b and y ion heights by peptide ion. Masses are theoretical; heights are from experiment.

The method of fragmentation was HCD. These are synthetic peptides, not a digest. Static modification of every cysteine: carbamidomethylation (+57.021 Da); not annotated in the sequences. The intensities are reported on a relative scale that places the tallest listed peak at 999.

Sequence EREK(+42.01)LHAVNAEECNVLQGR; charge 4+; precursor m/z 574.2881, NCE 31
175.119	40	y1
232.140	130	y2
237.145	40	y4^2
360.199	370	y3
418.225	100	b6^2
440.562	20	b11^3
453.743	120	b7^2
473.283	999	y4
483.576	20	b12^3
503.277	120	b8^2
560.299	370	b9^2
572.352	200	y5
585.299	10	b4
595.817	529	b10^2
607.956	50	b15^3
660.339	599	b11^2
686.394	230	y6
698.383	60	b5
724.860	430	b12^2
804.875	130	b13^2
835.442	70	b6
846.425	80	y7
861.897	250	b14^2
906.479	40	b7
911.431	30	b15^2
1005.548	70	b8
1119.591	10	b9

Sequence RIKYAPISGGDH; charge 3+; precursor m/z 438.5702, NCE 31
156.077	999	y1
270.192	30	b2
271.104	40	y2
281.179	30	b4^2
316.698	130	b5^2
328.125	50	y3
341.661	360	y7^2
365.224	240	b6^2
377.180	30	y8^2
385.147	150	y4
398.287	50	b3
421.766	120	b7^2
465.282	10	b8^2
472.179	809	y5
579.817	60	b11^2
585.263	210	y6
632.388	350	b5
682.315	190	y7

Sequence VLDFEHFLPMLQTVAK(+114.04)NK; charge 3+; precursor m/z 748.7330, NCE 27
147.113	80	y1
213.160	100	b2
261.156	220	y2
451.756	70	y7^2
501.258	70	b8^2
503.294	230	y3
549.785	190	b9^2
574.331	549	y4
615.305	90	b10^2
622.345	190	y10^2
671.847	130	b11^2
673.399	500	y5
735.876	110	b12^2
774.447	619	y6
786.400	130	b13^2
885.472	250	y14^2
888.425	120	b7
902.505	220	y7
992.522	80	b16^2
1001.509	999	b8
1015.589	70	y8
1016.520	140	y16^2
1229.602	400	b10
1342.686	210	b11

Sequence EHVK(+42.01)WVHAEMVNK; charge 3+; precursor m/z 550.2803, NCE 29
147.113	410	y1
261.156	420	y2
267.109	879	b2
360.224	100	y3
366.177	300	b3
414.705	480	y7^2
464.239	110	y8^2
479.748	200	b7^2
491.265	120	y4
515.267	150	b8^2
536.283	140	b4
557.279	340	y9^2
579.788	500	b9^2
620.307	190	y5
642.332	999	y10^2
645.308	390	b10^2
691.344	519	y6
691.866	969	y11^2
694.843	100	b11^2
722.362	160	b5
751.864	50	b12^2
760.396	40	y12^2
821.430	170	b6
828.403	350	y7
927.472	120	y8
958.489	10	b7
1029.526	10	b8
1113.551	120	y9

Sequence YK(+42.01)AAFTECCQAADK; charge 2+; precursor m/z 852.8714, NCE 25
147.113	40	y1
262.140	80	y2
333.177	90	y3
334.176	829	b2
404.214	70	y4
405.213	559	b3
476.250	300	b4
532.273	40	y5
623.319	130	b5
686.287	20	y12^2
692.303	60	y6
724.366	40	b6
771.340	100	y13^2
852.334	80	y7
981.376	200	y8
1013.440	20	b8
1082.424	529	y9
1173.470	10	b9
1229.493	529	y10
1300.530	509	y11
1301.529	160	b10
1371.567	999	y12
1372.566	330	b11
1443.603	20	b12
1558.630	20	b13